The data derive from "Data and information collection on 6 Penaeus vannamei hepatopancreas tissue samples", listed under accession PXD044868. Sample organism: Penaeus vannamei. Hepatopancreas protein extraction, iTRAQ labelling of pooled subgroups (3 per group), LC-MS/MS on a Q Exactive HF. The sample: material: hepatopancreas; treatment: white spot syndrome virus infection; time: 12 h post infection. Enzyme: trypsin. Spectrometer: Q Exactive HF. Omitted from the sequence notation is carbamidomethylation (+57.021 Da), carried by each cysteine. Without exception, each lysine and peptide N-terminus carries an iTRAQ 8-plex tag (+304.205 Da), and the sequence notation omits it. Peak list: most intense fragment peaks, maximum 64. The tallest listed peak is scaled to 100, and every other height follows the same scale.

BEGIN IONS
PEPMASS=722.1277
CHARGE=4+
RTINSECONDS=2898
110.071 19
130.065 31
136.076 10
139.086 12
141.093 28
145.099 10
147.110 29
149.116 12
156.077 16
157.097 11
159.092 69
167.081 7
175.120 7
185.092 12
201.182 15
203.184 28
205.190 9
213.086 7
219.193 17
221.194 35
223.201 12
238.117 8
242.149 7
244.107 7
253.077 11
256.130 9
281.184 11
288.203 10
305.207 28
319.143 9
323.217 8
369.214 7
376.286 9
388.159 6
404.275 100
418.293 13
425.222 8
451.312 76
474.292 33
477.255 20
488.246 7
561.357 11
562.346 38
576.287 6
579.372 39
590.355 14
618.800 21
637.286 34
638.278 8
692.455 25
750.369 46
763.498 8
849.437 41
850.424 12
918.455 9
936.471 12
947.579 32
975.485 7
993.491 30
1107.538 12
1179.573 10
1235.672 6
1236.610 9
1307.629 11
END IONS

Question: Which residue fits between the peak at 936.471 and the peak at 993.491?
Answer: Measured gap 57.020 versus residue mass 57.021: a match to glycine (G).

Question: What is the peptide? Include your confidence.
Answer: GDCIVSGWGALTEGGSSPSALQK
Certainty: 0.99

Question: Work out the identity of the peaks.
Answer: int. SP-CO 157.097, W immonium 159.092, int. SP-H2O 167.081, int. SP 185.092, int. PSA-H2O 238.117, int. LQ 242.149, int. GW 244.107, int. PSA 256.130, int. SGWG 388.159, y1 451.312, y6(2+) 474.292, b2 477.255, y2-NH3 562.346, y2 579.372, b3 637.286, y3 692.455, b4 750.369, y4 763.498, b5 849.437, b6-H2O 918.455, b6 936.471, y6 947.579, b7-H2O 975.485, b7 993.491, b8 1179.573, y10 1235.672, b10 1307.629

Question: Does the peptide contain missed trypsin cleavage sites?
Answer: Zero.

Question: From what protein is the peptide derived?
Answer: Trypsinogen 2 (C7M84_012950, A0A3R7M136), residues 159 to 181 (other genes whose proteins hold it: 4).

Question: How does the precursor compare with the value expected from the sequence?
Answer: Calc. m/z 722.1285, error -1.2 ppm.

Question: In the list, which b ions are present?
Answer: b2, b3, b4, b5, b6, b7, b8 and b10.